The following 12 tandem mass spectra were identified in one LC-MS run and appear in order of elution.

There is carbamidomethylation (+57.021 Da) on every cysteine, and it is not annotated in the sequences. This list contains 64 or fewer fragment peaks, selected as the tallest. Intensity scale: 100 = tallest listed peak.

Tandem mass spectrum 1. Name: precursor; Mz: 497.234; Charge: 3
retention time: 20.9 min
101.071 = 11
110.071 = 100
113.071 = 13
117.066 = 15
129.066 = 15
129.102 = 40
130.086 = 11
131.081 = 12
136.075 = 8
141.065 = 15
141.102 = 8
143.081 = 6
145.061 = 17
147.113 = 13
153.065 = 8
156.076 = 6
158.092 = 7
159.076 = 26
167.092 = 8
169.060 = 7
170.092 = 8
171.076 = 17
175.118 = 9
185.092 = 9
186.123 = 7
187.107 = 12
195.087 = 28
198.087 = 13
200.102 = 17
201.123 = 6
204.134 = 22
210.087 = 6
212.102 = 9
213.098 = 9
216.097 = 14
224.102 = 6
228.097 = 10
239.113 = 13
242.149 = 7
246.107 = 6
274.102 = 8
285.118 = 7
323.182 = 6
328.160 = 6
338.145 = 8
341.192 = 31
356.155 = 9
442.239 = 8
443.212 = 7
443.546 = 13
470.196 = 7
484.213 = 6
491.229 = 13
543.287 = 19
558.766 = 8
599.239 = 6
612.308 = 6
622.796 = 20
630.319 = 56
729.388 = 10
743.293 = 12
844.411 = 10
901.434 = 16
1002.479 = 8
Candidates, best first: {"SGTGANTGDVSTTHGK": 0.99}
PTMs: none
Source protein: Protein CASC3 (Bm9772, A0A4E9FJE8)
Marked peaks: 147.11 y1 +K; 204.13 y2 +G; 341.19 y3 +H; 442.24 y4 +T; 543.29 y5 +T; 630.32 y6 +S; 729.39 y7 +V; 844.41 y8 +D; 901.43 y9 +G; 1002.48 y10 +T; 558.77 y11(2+) +N; 622.80 y13(2+) +GA; 145.06 b2 +SG; 246.11 b3 +T; 129.10 y1-18; 130.09 y1-17; 186.12 y2-18; 187.11 y2-17; 323.18 y3-18; 612.31 y6-18; 228.10 b3-18; 285.12 b4-18; 356.16 b5-18; 470.20 b6-18; 743.29 b9-18; 117.07 a2; 491.23 prec-18(3+); 101.07 internal GA-28; 129.07 internal GA; 131.08 internal GT-28; 141.07 internal GT-18; 159.08 internal GT; 167.09 internal HG-28; 195.09 internal HG; 198.09 internal NT-18; 216.10 internal NT; 239.11 internal TH; 274.10 internal TGD; 110.07 imm H

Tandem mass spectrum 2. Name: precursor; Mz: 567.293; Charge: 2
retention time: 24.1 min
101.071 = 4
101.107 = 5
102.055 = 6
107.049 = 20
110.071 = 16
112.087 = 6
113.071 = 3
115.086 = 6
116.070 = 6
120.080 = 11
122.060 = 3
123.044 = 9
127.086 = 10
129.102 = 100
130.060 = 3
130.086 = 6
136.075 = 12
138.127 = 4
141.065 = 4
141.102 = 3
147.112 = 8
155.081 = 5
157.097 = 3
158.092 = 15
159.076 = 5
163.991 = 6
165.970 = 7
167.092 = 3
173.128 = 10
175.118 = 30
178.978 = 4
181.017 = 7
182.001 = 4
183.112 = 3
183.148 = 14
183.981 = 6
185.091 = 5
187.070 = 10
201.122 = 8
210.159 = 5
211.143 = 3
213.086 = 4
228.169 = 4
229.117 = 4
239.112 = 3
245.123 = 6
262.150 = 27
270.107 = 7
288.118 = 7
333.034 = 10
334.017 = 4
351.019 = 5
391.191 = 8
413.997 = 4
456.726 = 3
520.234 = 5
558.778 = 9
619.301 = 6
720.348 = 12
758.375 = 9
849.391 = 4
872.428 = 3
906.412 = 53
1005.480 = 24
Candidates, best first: {"KVGETVEESR": 0.99}
PTMs: none
Source protein: T-complex protein 1 subunit delta (Bma-cct-4, A0A1I9G4C8)
Marked peaks: 175.12 y1 +R; 262.15 y2 +S; 391.19 y3 +E; 520.23 y4 +E; 619.30 y5 +V; 720.35 y6 +T; 849.39 y7 +E; 906.41 y8 +G; 1005.48 y9 +V; 228.17 b2 +KV; 872.43 b8; 158.09 y1-17; 245.12 y2-17; 210.16 b2-18; 211.14 b2-17; 101.11 a1; 558.78 prec-17(2+); 270.11 internal GET-18; 288.12 internal GET; 102.06 imm E; 112.09 imm R-17

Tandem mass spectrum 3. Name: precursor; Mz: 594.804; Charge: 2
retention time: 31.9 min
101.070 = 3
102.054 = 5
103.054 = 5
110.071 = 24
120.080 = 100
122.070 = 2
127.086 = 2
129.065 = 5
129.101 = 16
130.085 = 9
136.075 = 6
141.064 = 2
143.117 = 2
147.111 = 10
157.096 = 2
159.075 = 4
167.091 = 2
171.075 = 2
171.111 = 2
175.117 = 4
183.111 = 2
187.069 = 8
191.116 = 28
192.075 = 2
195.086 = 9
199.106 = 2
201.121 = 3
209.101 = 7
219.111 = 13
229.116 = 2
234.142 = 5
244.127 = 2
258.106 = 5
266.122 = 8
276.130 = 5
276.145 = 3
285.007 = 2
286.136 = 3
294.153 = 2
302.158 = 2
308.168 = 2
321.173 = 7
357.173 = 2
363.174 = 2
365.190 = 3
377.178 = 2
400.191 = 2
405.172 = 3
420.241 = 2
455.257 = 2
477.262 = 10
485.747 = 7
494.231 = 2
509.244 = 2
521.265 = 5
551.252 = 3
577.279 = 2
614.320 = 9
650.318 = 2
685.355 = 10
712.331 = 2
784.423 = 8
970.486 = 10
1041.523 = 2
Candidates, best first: {"FAGEVAHGVSSK": 0.99}
PTMs: none
Source protein: 60S ribosomal protein L32 (Bma-rpl-32, A0A4E9FTE9)
Marked peaks: 147.11 y1 +K; 234.14 y2 +S; 321.17 y3 +S; 420.24 y4 +V; 477.26 y5 +G; 614.32 y6 +H; 685.36 y7 +A; 784.42 y8 +V; 970.49 y10 +GE; 485.75 y10(2+); 1041.52 y11 +A; 521.27 y11(2+); 219.11 b2 +FA; 276.13 b3 +G; 405.17 b4 +E; 712.33 b7 +VAH; 129.10 y1-18; 130.09 y1-17; 191.12 a2; 377.18 a4; 101.07 internal AG-28; 129.07 internal AG; 143.12 internal VA-28; 157.10 internal GV; 159.08 internal GE-28; 167.09 internal HG-28; 171.11 internal VA; 187.07 internal GE; 195.09 internal HG; 201.12 internal EV-28; 209.10 internal AH; 229.12 internal EV; 244.13 internal GVS; 258.11 internal AGE; 266.12 internal AHG; 286.14 internal GEV; 294.15 internal HGV; 308.17 internal VAH; 357.17 internal AGEV; 365.19 internal VAHG; 102.05 imm E; 110.07 imm H; 120.08 imm F

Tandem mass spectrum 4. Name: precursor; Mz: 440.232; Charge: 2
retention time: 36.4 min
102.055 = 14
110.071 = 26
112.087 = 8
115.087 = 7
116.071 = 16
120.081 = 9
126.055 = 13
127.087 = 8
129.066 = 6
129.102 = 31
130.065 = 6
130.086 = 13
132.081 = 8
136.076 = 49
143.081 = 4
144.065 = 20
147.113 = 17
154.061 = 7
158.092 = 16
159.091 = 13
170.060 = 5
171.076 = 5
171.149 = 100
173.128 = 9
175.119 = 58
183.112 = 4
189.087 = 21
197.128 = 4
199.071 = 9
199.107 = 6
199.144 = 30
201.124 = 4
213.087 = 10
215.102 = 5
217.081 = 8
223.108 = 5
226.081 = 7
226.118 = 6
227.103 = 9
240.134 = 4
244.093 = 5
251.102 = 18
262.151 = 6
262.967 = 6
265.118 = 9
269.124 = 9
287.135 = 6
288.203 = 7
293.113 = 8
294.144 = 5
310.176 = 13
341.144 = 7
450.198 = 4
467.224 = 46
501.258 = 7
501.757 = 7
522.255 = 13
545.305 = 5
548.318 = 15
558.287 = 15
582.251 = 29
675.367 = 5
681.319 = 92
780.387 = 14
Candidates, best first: {"VVVDYER": 0.99}
PTMs: none
Marked peaks: 175.12 y1 +R; 467.22 y3 +YE; 582.25 y4 +D; 681.32 y5 +V; 780.39 y6 +V; 199.14 b2 +VV; 158.09 y1-17; 287.14 y2-17; 450.20 y3-17; 558.29 b5-18; 171.15 a2; 215.10 internal VD; 265.12 internal YE-28; 293.11 internal YE; 102.06 imm E; 112.09 imm R-17; 136.08 imm Y

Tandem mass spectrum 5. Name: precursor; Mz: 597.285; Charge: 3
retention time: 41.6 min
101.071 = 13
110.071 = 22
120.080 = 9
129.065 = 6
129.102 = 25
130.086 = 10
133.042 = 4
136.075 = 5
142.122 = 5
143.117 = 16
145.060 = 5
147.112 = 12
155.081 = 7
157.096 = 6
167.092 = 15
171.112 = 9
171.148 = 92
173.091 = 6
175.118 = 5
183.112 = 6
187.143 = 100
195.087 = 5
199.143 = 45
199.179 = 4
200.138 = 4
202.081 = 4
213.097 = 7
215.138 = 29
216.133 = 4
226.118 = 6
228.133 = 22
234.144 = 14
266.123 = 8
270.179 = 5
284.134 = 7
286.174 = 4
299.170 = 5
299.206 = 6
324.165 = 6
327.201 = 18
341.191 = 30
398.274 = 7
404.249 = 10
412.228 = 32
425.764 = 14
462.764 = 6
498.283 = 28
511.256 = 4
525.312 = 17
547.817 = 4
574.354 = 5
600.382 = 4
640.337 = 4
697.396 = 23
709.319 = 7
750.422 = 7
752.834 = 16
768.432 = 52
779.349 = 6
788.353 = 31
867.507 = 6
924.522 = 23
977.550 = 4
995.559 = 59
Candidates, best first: {"TLASGGSCTDEHGIGISK": 0.90}
PTMs: only the fixed ones
Source protein: D-lactate dehydrogenase (cytochrome) (Bm1_34710, A0A1P6BYY1)
Marked peaks: 147.11 y1 +K; 234.14 y2 +S; 404.25 y4 +GI; 574.35 y6 +GI; 709.32 y14(2+); 752.83 y15(2+) +S; 788.35 y16(2+) +A; 215.14 b2 +TL; 286.17 b3 +A; 129.10 y1-18; 130.09 y1-17; 216.13 y2-18; 779.35 y16-18(2+); 187.14 a2; 202.08 internal SGG; 228.13 internal GIG; 110.07 imm H; 133.04 imm C(cam)

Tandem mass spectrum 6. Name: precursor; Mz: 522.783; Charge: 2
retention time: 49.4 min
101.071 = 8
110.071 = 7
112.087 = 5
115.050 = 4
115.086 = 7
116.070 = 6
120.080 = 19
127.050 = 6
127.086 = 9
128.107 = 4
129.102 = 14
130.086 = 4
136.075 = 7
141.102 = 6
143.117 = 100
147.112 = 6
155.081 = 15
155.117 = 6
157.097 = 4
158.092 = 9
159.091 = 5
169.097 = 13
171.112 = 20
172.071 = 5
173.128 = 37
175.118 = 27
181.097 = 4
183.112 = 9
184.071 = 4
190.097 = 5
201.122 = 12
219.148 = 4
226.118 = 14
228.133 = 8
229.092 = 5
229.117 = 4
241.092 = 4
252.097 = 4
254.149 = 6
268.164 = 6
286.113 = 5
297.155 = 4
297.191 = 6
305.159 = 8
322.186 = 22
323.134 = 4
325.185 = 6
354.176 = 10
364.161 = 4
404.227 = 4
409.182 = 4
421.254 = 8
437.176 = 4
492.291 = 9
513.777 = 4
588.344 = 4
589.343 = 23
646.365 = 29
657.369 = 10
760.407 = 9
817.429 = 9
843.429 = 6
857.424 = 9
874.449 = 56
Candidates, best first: {"GIGGNGPAVFR": 0.99}
PTMs: none
Source protein: BMA-CPL-7 (Bma-cpl-7, A0A0J9Y464)
Marked peaks: 175.12 y1 +R; 322.19 y2 +F; 421.25 y3 +V; 492.29 y4 +A; 589.34 y5 +P; 646.37 y6 +G; 760.41 y7 +N; 817.43 y8 +G; 874.45 y9 +G; 171.11 b2 +GI; 228.13 b3 +G; 158.09 y1-17; 305.16 y2-17; 404.23 y3-17; 857.42 y9-17; 143.12 a2; 513.78 prec-18(2+); 115.05 internal GG; 127.09 internal GP-28; 141.10 internal PA-28; 155.08 internal GP; 169.10 internal PA; 172.07 internal GN; 226.12 internal GPA; 229.09 internal GGN; 268.16 internal PAV; 286.11 internal GGNG; 325.19 internal GPAV; 112.09 imm R-17; 120.08 imm F

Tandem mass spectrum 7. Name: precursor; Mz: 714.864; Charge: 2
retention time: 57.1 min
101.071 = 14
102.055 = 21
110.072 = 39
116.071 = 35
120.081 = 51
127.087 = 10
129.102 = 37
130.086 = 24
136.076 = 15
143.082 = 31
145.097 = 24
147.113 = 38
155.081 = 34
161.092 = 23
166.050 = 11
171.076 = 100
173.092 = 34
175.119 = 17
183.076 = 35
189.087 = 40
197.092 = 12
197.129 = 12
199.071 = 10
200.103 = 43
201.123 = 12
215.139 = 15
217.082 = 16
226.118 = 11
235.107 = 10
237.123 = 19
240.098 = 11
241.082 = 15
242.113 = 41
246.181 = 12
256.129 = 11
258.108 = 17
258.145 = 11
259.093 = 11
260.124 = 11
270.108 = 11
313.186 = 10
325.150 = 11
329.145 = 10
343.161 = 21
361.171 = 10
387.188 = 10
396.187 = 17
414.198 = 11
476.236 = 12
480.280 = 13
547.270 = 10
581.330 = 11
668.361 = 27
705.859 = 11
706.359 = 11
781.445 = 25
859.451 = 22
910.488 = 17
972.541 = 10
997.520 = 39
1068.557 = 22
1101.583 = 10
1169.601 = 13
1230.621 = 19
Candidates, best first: {"STATASEISTSFVK": 0.99}
PTMs: none
Source protein: Very long-chain specific acyl-CoA dehydrogenase, mitochondrial (Bma-acdh-12, A0A4E9FBV0)
Marked peaks: 147.11 y1 +K; 246.18 y2 +V; 480.28 y4 +SF; 581.33 y5 +T; 668.36 y6 +S; 781.45 y7 +I; 910.49 y8 +E; 997.52 y9 +S; 1068.56 y10 +A; 1169.60 y11 +T; 189.09 b2 +ST; 260.12 b3 +A; 361.17 b4 +T; 129.10 y1-18; 130.09 y1-17; 171.08 b2-18; 242.11 b3-18; 343.16 b4-18; 414.20 b5-18; 161.09 a2; 705.86 prec-18(2+); 145.10 internal TA-28; 155.08 internal TA-18; 173.09 internal TA; 199.07 internal SE-18; 201.12 internal IS; 217.08 internal SE; 235.11 internal SF; 102.06 imm E; 120.08 imm F; 706.36 prec-18(2+) 13C

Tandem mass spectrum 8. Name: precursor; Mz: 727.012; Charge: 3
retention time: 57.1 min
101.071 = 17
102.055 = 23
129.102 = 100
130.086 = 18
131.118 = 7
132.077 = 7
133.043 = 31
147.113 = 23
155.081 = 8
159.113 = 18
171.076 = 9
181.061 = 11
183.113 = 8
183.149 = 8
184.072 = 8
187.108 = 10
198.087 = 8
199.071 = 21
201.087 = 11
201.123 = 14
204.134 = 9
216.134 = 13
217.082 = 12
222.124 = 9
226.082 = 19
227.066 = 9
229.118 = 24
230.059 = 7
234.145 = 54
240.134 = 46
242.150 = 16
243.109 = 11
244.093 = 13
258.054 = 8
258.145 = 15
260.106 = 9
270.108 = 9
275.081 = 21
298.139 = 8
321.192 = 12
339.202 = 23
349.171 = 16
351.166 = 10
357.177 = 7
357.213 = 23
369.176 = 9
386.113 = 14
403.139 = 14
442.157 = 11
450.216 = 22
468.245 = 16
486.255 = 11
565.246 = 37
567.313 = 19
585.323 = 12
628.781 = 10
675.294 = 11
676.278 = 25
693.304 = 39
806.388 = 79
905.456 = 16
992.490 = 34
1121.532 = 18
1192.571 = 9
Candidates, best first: {"EKVEVCNQAESVIQDTDSK": 0.99}
PTMs: only the fixed ones
Marked peaks: 147.11 y1 +K; 234.15 y2 +S; 349.17 y3 +D; 450.22 y4 +T; 565.25 y5 +D; 693.30 y6 +Q; 806.39 y7 +I; 905.46 y8 +V; 992.49 y9 +S; 1121.53 y10 +E; 1192.57 y11 +A; 258.15 b2 +EK; 357.21 b3 +V; 486.26 b4 +E; 585.32 b5 +V; 129.10 y1-18; 130.09 y1-17; 216.13 y2-18; 675.29 y6-18; 676.28 y6-17; 240.13 b2-18; 339.20 b3-18; 468.25 b4-18; 567.31 b5-18; 628.78 b11-18(2+); 102.06 a1; 159.11 internal SV-28; 187.11 internal SV; 199.07 internal ES-18; 201.09 internal AE; 201.12 internal VE-28; 217.08 internal ES; 229.12 internal VE; 242.15 internal IQ; 243.11 internal NQ; 244.09 internal QD; 260.11 internal VC; 275.08 internal CN; 357.18 internal IQD; 403.14 internal CNQ; 101.07 imm Q; 133.04 imm C(cam)

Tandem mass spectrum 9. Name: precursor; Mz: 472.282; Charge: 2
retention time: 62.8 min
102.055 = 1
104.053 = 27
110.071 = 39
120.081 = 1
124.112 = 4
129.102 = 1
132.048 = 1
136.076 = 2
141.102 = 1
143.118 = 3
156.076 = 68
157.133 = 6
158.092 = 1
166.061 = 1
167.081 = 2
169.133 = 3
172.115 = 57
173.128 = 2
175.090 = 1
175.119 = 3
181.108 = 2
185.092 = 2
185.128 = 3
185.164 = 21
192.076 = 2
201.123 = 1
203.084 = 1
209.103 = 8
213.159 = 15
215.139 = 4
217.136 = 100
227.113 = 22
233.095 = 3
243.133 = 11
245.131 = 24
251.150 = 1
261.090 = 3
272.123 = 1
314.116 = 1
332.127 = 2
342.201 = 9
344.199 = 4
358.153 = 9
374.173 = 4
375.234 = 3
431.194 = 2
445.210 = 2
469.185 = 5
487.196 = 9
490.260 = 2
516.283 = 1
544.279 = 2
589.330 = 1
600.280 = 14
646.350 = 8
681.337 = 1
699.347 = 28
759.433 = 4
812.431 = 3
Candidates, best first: {"ALIGVDLSR": 0.90}
PTMs: none
Marked peaks: 175.12 y1 +R; 375.23 y3 +LS; 490.26 y4 +D; 589.33 y5 +V; 646.35 y6 +G; 759.43 y7 +I; 185.13 b2 +AL; 158.09 y1-17; 157.13 a2

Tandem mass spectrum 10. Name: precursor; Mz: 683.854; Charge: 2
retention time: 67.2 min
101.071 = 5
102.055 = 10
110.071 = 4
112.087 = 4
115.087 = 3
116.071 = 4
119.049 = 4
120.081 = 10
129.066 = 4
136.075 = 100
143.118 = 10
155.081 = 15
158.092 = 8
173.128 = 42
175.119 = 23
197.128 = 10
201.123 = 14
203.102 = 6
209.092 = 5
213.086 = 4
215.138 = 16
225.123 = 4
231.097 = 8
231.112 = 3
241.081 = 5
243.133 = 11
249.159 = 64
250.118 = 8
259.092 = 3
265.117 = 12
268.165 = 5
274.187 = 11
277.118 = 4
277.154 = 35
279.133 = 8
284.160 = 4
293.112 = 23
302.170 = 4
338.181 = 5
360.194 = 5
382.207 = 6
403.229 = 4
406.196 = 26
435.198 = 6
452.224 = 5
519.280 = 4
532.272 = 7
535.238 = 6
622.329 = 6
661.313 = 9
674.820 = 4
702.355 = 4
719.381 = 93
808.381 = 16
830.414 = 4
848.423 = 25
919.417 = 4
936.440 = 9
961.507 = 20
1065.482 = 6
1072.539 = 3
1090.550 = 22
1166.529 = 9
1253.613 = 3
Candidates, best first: {"IYEIEPGINYR": 0.99}
PTMs: none
Source protein: Sphingomyelin phosphodiesterase (Bma-asm-1, A0A0K0J2S9)
Marked peaks: 175.12 y1 +R; 338.18 y2 +Y; 452.22 y3 +N; 622.33 y5 +GI; 719.38 y6 +P; 360.19 y6(2+); 848.42 y7 +E; 961.51 y8 +I; 1090.55 y9 +E; 1253.61 y10 +Y; 277.15 b2 +IY; 406.20 b3 +E; 519.28 b4 +I; 158.09 y1-17; 435.20 y3-17; 702.36 y6-17; 830.41 y7-18; 1072.54 y9-18; 249.16 a2; 155.08 internal PG; 215.14 internal EI-28; 225.12 internal EI-18; 243.13 internal EI; 265.12 internal YE-28; 268.17 internal PGI; 293.11 internal YE; 382.21 internal PGIN; 535.24 internal YEIE; 102.06 imm E; 112.09 imm R-17; 136.08 imm Y
Further peaks fit a co-eluting peptide: SLTEQFEEEVR/2 at m/z 683.83, with 201.12 b2; 274.19 y2; 302.17 b3; 403.23 y3; 532.27 y4; 661.31 y5; 808.38 y6; 936.44 y7; 1065.48 y8; 1166.53 y9

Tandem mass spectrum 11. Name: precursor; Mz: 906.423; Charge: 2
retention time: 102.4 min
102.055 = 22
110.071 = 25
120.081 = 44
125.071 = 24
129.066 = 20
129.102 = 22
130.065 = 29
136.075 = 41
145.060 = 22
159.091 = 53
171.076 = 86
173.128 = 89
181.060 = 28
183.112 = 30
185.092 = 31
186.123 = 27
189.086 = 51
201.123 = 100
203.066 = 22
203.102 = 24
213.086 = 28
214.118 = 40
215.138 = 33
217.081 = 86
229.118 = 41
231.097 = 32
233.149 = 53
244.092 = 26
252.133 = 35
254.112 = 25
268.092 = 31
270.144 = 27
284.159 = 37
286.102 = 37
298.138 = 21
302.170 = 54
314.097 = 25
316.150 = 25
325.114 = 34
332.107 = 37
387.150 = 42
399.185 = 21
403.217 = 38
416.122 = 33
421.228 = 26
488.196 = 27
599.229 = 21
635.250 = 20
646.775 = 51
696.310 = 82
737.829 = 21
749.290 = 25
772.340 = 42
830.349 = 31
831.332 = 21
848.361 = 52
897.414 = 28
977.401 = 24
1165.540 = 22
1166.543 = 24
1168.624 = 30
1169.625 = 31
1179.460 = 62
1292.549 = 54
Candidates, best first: {"TDSTTENVESDIVTSLT": 0.99}
PTMs: none
Marked peaks: 233.15 y2 +LT; 421.23 y4 +TS; 217.08 b2 +TD; 635.25 b6; 749.29 b7 +N; 848.36 b8 +V; 977.40 b9 +E; 1179.46 b11 +SD; 1292.55 b12 +I; 102.06 y1-18; 215.14 y2-18; 302.17 y3-18; 403.22 y4-18; 286.10 b3-18; 387.15 b4-18; 488.20 b5-18; 830.35 b8-18; 831.33 b8-17; 189.09 a2; 897.41 prec-18(2+); 298.14 internal VES-18; 314.10 internal ESD-18; 316.15 internal VES; 332.11 internal ESD

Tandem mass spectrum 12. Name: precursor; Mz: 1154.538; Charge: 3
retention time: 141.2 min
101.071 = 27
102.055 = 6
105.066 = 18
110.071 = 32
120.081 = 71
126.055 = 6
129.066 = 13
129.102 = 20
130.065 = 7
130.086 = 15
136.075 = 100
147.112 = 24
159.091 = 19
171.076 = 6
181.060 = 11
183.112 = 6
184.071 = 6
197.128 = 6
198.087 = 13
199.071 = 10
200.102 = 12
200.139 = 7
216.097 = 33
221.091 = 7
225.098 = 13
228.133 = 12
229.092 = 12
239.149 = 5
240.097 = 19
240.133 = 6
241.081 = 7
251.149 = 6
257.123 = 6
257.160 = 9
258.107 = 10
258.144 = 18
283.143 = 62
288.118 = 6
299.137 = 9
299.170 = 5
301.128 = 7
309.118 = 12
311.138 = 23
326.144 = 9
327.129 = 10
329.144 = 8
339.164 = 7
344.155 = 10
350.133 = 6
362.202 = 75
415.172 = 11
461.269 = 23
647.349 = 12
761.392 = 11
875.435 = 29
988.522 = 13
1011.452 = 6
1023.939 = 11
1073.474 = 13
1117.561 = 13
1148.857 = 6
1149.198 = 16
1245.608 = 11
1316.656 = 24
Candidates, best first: {"FYYGETLHSFSNEQSQQVAQEINNWVSQK": 0.90}
PTMs: none
Marked peaks: 147.11 y1 +K; 362.20 y3 +SQ; 461.27 y4 +V; 647.35 y5 +W; 761.39 y6 +N; 875.44 y7 +N; 988.52 y8 +I; 1117.56 y9 +E; 1245.61 y10 +Q; 1316.66 y11 +A; 311.14 b2 +FY; 1011.45 b8; 1023.94 b17(2+); 1073.47 b18(2+) +V; 129.10 y1-18; 130.09 y1-17; 257.16 y2-18; 258.14 y2-17; 283.14 a2; 1148.86 prec-17(3+); 198.09 internal QS-18; 200.10 internal AQ; 200.14 internal QV-28; 216.10 internal QS; 221.09 internal YG; 225.10 internal HS; 228.13 internal QV; 229.09 internal NN; 240.10 internal EQ-18; 251.15 internal LH; 257.12 internal QQ; 258.11 internal EQ; 288.12 internal GET; 299.17 internal QVA; 301.13 internal NW; 326.14 internal QSQ-18; 329.14 internal AQE; 344.16 internal QSQ; 350.13 internal YGE; 415.17 internal NNW; 101.07 imm Q; 102.06 imm E; 110.07 imm H; 120.08 imm F; 136.08 imm Y; 159.09 imm W; 1149.20 prec-17(3+) 13C

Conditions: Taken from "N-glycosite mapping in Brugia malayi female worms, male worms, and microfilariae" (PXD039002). This sample is of Brugia malayi origin. Sample conditions: material: microfilariae; time: microfilariae; treatment: PNGase F deglycosylation in 18O water; extract: total tryptic peptides (no enrichment). Digestion protease: trypsin. Precursors were fragmented using HCD; instrument: Q Exactive.